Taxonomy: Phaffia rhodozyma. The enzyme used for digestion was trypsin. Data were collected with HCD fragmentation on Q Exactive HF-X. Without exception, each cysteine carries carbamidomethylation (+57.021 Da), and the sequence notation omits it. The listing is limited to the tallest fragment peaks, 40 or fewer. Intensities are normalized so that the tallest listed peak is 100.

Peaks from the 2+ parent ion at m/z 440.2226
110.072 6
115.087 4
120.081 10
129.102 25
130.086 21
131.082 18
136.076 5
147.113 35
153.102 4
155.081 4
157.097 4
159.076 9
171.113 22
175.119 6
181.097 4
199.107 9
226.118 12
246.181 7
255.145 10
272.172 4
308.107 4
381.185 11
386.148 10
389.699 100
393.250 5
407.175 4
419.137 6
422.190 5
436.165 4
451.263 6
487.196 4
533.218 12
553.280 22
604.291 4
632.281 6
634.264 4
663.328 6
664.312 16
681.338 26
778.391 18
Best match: TPQCFVK
Confidence: secure, 99%
Alternatives: none close
Formula: C39H62N10O11S | Theoretical neutral mass: 878.4320 Da | Error: -1.6 ppm | Explained intensity: 78% | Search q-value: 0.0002 | Observed mass: 878.431 Da | Order taken from the database: none
Fragment ions:
110.072 6 unassigned
115.087 4 unassigned
120.081 10 immonium F
129.102 25 y1-H2O
130.086 21 y1-NH3
131.082 18 unassigned
136.076 5 unassigned
147.113 35 y1
153.102 4 unassigned
155.081 4 unassigned
157.097 4 unassigned
159.076 9 unassigned
171.113 22 a2
175.119 6 unassigned
181.097 4 b2-H2O
199.107 9 b2
226.118 12 PQ internal
246.181 7 y2
255.145 10 unassigned
272.172 4 unassigned
308.107 4 CF internal
381.185 11 y6-NH3²⁺
386.148 10 PQC internal
389.699 100 y6²⁺
393.250 5 y3
407.175 4 CFV internal
419.137 6 unassigned
422.190 5 unassigned
436.165 4 QCF internal
451.263 6 unassigned
487.196 4 b4
533.218 12 PQCF internal
553.280 22 y4
604.291 4 unassigned
632.281 6 unassigned
634.264 4 b5
663.328 6 unassigned
664.312 16 y5-NH3
681.338 26 y5
778.391 18 y6